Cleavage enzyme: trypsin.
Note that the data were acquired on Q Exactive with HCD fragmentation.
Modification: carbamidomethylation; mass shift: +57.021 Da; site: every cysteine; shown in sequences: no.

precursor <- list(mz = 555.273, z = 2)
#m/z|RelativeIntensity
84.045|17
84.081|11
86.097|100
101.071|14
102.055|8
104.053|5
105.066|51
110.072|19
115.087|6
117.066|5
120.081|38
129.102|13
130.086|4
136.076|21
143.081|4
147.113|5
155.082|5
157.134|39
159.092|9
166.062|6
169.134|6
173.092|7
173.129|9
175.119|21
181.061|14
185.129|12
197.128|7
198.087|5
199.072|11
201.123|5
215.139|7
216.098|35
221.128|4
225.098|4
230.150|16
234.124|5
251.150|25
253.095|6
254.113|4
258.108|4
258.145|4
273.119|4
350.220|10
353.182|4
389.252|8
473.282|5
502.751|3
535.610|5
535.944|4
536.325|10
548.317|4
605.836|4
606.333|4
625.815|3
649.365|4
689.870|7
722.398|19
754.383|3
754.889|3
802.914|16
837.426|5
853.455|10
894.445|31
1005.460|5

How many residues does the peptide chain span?
Length: 9 residues.

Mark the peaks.
immonium Q-NH3 = 84.045, immonium L/I = 86.097, immonium Q = 101.071, immonium F = 120.081, immonium W = 159.092, y1 = 175.119, b2-H2O = 198.087, b2-NH3 = 199.072, b2 = 216.098, b3 = 273.119, y3 = 389.252, y8-H2O++ = 502.751, y4 = 536.325, y5 = 722.398, y6 = 837.426, y7 = 894.445

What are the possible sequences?
SQGDWFTLR (99%)